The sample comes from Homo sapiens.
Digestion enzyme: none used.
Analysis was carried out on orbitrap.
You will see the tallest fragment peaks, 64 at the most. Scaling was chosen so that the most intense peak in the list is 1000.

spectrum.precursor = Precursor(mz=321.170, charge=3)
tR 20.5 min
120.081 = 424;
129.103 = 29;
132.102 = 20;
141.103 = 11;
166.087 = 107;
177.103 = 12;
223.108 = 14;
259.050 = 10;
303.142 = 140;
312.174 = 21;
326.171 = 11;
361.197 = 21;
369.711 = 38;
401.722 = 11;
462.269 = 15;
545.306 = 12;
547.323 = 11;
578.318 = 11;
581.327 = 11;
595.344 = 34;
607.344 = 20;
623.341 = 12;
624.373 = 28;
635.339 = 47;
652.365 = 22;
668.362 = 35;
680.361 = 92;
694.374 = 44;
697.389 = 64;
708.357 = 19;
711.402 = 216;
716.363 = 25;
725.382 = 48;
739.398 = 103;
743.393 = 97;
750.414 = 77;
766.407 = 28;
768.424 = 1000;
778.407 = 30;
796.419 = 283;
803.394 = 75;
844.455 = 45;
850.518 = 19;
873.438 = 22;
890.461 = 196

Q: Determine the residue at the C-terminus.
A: Phenylalanine [F].

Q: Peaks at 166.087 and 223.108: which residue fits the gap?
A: gap=57.021; residue=glycine (G); residue mass=57.021

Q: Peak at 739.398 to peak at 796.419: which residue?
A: The two peaks differ by 57.021; this matches glycine (G), residue mass 57.021.

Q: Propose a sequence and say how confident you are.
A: APRNRGSGF
ID confidence: firm

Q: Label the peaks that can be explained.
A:
immonium F 120.081
a2 141.103
y1 166.087
y2 223.108
b7-18^2+ 361.197
b5-17 578.318
int PRNRG 581.327
b5 595.344
a6 624.373
b6-17 635.339
b6 652.365
int PRNRGS 668.362
a7 711.402
b7 739.398
a8 768.424
b8-18 778.407
b8 796.419
y8-17 873.438
y8 890.461

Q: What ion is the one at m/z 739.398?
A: m/z 739.398 = b7; the first 7 residues (APRNRGS), charge 1+.

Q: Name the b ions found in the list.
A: b5, b6, b7 and b8.